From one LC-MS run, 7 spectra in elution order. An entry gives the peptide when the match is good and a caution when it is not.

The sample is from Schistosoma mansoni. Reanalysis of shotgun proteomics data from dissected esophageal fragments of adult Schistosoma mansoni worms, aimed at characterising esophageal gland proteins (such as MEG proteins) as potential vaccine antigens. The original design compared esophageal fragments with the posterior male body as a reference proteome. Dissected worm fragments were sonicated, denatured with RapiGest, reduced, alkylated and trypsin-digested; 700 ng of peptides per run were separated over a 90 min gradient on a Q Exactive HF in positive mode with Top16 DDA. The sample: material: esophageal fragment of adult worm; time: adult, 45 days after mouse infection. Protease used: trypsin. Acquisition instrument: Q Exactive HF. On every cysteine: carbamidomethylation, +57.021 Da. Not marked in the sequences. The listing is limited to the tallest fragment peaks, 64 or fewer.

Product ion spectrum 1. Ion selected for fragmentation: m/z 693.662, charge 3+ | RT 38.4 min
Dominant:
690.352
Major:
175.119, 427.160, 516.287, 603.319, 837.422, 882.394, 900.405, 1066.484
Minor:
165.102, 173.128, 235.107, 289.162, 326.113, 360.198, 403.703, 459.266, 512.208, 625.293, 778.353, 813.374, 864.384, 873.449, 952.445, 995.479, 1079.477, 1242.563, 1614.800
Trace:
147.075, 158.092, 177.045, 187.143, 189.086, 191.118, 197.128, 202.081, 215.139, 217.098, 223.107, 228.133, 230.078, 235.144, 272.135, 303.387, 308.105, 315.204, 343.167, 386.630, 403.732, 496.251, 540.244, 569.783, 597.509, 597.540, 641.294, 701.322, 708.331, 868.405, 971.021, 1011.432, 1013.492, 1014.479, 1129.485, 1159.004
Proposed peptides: {"LTGSHETSSINDFSSGVANR": 0.99}
Elemental formula: C85H135N27O34
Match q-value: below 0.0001
Residues whose order the peaks leave open: L1-T2, G3-H5, T7-S8
Peaks accounted for: 158.092 (y1-NH3), 175.119 (y1), 187.143 (a2), 189.086 (internal TS), 197.128 (b2-H2O), 202.081 (internal ND-CO), 215.139 (b2), 217.098 (internal FS-H2O), 228.133 (internal IN), 230.078 (internal ND), 235.107 (internal FS), 272.135 (y2-NH3), 289.162 (y2), 360.198 (y3), 459.266 (y4), 496.251 (b5), 516.287 (y5), 603.319 (y6), 625.293 (b6), 690.352 (y7), 708.331 (b7-H2O), 813.374 (b8), 837.422 (y8), 882.394 (b9-H2O), 900.405 (b9), 952.445 (y9), 995.479 (b10-H2O), 1013.492 (b10), 1066.484 (y10), 1242.563 (b12)

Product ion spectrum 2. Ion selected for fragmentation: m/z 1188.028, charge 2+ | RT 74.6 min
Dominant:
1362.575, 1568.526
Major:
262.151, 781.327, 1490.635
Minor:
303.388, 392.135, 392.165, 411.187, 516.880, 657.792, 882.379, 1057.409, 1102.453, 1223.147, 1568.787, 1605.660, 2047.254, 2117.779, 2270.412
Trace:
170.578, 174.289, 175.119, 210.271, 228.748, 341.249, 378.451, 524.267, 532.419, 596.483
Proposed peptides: {"ELADLDLDGAPYGYTPFCDSR": 0.90}
Elemental formula: C104H151N25O37S
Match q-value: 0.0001
Residues whose order the peaks leave open: E1-L7, G9-A10, P11-Y12, G13-Y14, P16-D19
Peaks accounted for: 175.119 (y1), 262.151 (y2), 411.187 (b4-H2O), 524.267 (b5-H2O), 781.327 (y6), 882.379 (y7), 1102.453 (y9), 1362.575 (y11), 1490.635 (y13), 1605.660 (y14)

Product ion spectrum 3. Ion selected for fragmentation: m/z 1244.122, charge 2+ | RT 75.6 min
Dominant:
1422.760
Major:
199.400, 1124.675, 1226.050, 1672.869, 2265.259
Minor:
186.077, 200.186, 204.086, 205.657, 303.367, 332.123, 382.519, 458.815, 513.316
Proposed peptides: {"VEAMEALASYPLPDGSTLEIGPAR": 0.60}
Peaks accounted for: 513.316 (y5), 1422.760 (y14), 1672.869 (y16)

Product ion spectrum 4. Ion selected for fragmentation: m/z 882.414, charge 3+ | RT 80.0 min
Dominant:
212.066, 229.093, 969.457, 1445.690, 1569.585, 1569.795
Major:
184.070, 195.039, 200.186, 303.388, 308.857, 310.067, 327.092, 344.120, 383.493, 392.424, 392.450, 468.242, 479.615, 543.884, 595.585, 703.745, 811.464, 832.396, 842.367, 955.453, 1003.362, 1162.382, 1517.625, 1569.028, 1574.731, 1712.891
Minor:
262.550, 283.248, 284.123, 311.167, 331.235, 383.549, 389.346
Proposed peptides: {"NNDPALADFIESEFLHEQEDAIK": 0.90}
Elemental formula: C116H173N29O42
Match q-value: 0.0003
Residues whose order the peaks leave open: P4-I10, S12-L15, E17-D20, A21-K23
Peaks accounted for: 212.066 (b2-NH3), 229.093 (b2), 284.123 (internal DPA), 327.092 (b3-NH3), 331.235 (y3), 344.120 (b3), 468.242 (internal PALAD), 832.396 (y7), 969.457 (y8), 1445.690 (y12), 1574.731 (y13)

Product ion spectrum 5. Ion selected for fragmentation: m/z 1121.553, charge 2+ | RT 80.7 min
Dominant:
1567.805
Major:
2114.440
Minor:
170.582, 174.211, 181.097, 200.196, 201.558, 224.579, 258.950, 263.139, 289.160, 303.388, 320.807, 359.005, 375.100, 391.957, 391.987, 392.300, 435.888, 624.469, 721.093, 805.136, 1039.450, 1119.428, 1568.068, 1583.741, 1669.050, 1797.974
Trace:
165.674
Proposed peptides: {"VYVPTVFENYVADIEVDNR": 0.60}
Peaks accounted for: 263.139 (b2), 289.160 (y2), 1583.741 (y13)

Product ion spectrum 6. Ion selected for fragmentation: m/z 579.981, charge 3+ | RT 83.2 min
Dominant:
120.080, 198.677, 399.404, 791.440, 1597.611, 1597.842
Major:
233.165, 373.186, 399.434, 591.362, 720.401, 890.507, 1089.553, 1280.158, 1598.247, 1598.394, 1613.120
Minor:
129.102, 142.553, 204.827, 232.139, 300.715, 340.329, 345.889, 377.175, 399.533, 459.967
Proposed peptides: {"FLSQPFQVAEVFIGR": 0.90}
Elemental formula: C83H124N20O21
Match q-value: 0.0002
Residues whose order the peaks leave open: F1-Q7, V11-I13, G14-R15
Peaks accounted for: 120.080 (imm(F)), 232.139 (y2), 233.165 (a2), 373.186 (internal QPF), 591.362 (y5), 720.401 (y6), 791.440 (y7), 890.507 (y8)

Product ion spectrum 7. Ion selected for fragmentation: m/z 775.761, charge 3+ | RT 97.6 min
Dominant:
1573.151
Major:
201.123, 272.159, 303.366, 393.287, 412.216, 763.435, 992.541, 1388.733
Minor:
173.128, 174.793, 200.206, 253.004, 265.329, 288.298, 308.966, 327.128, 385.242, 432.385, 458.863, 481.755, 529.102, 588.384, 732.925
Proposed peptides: {"TVALIPGDGIGPEISAAVQEIFK": 0.90}
Elemental formula: C106H173N25O33
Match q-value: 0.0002
Residues whose order the peaks leave open: T1-V2, I5-I10, G11-I14, S15-A17, V18-K23
Peaks accounted for: 173.128 (a2), 201.123 (b2), 272.159 (b3), 327.128 (internal PGDG), 385.242 (b4), 763.435 (y6), 992.541 (y9), 1388.733 (y13)